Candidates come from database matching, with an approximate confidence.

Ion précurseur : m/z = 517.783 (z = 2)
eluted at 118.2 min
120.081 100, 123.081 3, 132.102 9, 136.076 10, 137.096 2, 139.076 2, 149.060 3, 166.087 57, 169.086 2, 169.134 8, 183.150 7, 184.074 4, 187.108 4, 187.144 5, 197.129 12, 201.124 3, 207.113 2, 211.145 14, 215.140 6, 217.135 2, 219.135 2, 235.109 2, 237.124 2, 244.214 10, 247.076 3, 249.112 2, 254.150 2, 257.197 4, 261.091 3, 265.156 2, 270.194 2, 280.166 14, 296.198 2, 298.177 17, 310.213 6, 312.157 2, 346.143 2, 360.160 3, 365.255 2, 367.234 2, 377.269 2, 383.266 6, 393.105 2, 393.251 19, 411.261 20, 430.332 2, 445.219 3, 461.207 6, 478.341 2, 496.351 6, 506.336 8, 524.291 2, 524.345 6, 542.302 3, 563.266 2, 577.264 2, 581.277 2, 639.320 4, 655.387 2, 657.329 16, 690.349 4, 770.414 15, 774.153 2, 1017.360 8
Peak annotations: 120.081: immonium F; 166.087: y1; 169.134: int(PV-CO); 183.150: a2; 187.144: int(TI-CO); 197.129: int(PV); 201.124: int(VT); 211.145: b2; 215.140: int(TI); 247.076: int(MD); 265.156: y2; 280.166: int(PVT-H2O); 298.177: int(PVT); 310.213: b3; 346.143: int(MDV); 360.160: int(IMD); 383.266: a4; 393.251: b4-H2O; 411.261: b4; 461.207: int(TIMD); 496.351: a5; 506.336: b5-H2O; 524.345: b5; 542.302: int(PVTIM); 655.387: b6; 657.329: int(PVTIMD); 770.414: b7
Hits:
  IPVTIMDVF [99%]
PTMs: none
Explained intensity: 76%
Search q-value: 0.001
Organism: Homo sapiens
Neutral mass: 1033.551 Da
Residues whose order the peaks leave open: I1-P2

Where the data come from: Sample origin: Homo sapiens. Conditions of this sample: material: lung tumor tissue; clinical group: non-small cell lung carcinoma; extract: MHC class I immunoprecipitation (W6/32), eluted peptides. Protease treatment was omitted before the peptides were measured. MS instrument: orbitrap.